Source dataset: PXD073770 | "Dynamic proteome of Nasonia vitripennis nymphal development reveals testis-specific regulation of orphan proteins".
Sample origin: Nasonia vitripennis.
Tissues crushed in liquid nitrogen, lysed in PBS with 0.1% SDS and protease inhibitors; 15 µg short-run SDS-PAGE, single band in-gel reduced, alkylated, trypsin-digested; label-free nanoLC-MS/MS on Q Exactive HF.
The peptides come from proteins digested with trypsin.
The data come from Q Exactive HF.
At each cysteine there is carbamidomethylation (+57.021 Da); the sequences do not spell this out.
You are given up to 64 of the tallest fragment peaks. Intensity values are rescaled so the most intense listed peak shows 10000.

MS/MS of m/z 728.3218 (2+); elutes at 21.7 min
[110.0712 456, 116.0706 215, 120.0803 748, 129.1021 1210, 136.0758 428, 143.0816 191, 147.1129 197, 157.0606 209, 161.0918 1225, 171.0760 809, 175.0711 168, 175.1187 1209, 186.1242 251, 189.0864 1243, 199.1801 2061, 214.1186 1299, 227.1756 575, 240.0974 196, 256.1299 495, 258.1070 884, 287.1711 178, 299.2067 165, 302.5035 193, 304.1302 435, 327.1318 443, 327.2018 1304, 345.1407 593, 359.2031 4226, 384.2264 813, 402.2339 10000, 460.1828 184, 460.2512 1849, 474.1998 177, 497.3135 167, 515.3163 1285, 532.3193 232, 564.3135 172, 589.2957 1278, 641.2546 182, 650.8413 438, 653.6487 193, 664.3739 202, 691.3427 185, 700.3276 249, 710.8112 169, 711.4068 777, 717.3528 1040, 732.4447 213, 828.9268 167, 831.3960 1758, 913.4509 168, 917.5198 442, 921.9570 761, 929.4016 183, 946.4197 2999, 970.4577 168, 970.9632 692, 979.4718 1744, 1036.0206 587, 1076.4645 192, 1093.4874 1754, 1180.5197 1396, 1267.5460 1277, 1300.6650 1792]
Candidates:
1. TSSSFDNQETPSR	very strong, 99%
Elemental formula: C58H90N18O26; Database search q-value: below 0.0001; Protein: Protein phosphatase inhibitor 2 (A0A7M7Q3A1); Protein positions: 16-28; Neutral mass: 1454.629 Da; Order not shown by the fragments: T1-S2, P11-S12
Explained peaks: y(1) 175.1187, y(3) 359.2031, y(4) 460.2512, y(5) 589.2957, y(6) 717.3528, y(7) 831.3960, y(8) 946.4197, y(9) 1093.4874, y(10) 1180.5197, y(11) 1267.5460, b(2) 189.0864, y(6)-17 700.3276, y(8)-17 929.4016, y(9)-17 1076.4645, b(2)-18 171.0760, b(3)-18 258.1070, b(4)-18 345.1407, a(2) 161.0918, internal-SS-18 157.0606, internal-SS 175.0711, imm F 120.0803